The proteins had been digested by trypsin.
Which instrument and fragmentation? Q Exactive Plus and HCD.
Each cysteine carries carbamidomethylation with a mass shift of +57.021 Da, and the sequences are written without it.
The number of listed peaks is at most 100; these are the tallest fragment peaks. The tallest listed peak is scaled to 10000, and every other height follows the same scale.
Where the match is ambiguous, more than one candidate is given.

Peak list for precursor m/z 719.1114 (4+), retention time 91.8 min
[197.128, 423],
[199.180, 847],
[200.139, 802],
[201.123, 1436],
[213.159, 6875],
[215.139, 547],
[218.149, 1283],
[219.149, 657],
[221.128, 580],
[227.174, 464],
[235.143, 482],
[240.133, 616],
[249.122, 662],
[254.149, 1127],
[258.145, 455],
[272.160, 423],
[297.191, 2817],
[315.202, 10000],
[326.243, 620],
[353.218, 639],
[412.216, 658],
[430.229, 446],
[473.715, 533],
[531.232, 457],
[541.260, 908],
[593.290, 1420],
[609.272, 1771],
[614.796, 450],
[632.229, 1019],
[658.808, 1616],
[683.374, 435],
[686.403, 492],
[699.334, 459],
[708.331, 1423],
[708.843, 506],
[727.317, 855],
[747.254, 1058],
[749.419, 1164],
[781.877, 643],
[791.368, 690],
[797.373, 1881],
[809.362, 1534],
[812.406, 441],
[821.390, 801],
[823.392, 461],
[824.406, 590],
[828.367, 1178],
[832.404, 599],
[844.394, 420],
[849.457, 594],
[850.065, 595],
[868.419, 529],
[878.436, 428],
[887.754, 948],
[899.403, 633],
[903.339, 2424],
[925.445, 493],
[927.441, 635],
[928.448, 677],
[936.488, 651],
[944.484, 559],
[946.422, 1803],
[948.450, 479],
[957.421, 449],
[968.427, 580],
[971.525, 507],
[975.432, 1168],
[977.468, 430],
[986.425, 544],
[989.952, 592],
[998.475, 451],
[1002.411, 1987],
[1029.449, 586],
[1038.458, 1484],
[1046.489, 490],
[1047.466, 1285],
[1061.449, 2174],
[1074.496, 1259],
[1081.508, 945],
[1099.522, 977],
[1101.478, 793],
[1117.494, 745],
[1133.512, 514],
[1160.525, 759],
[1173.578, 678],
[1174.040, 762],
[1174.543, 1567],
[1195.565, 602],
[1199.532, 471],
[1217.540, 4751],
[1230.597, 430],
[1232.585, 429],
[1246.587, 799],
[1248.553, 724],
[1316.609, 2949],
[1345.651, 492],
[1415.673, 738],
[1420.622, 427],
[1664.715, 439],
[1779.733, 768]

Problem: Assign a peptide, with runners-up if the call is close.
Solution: VIISAPAKN(deam)EDATFVVGVN(deam)HTDYDPAK - 0.95

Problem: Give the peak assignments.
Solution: 199.180 [internal II-CO] | 200.139 [y2-H2O] | 201.123 [y2-NH3] | 213.159 [b2] | 218.149 [y2] | 221.128 [internal TF-CO] | 227.174 [internal II] | 240.133 [internal APA] | 249.122 [internal TF] | 254.149 [internal ISA-H2O] | 272.160 [internal ISA] | 297.191 [y3-H2O] | 315.202 [y3] | 326.243 [b3] | 412.216 [y4-H2O] | 430.229 [y4] | 473.715 [y8²⁺] | 531.232 [y9²⁺] | 541.260 [internal PAKN(deam)E] | 593.290 [y5] | 609.272 [y11²⁺] | 658.808 [y12²⁺] | 699.334 [y13-H2O²⁺] | 781.877 [y14²⁺] | 797.373 [y22³⁺] | 809.362 [y7] | 823.392 [y15-H2O²⁺] | 832.404 [y15²⁺] | 850.065 [y24³⁺] | 887.754 [y25³⁺] | 946.422 [y8] | 989.952 [y18²⁺] | 1038.458 [y19-H2O²⁺] | 1047.466 [y19²⁺] | 1061.449 [y9] | 1160.525 [y10] | 1195.565 [y22²⁺] | 1199.532 [y11-H2O] | 1217.540 [y11] | 1316.609 [y12] | 1415.673 [y13]

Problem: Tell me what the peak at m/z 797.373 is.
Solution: Peak m/z 797.373 -> y22³⁺: the last 22 residues (PAKNEDATFVVGVNHTDYDPAK), charge 3+.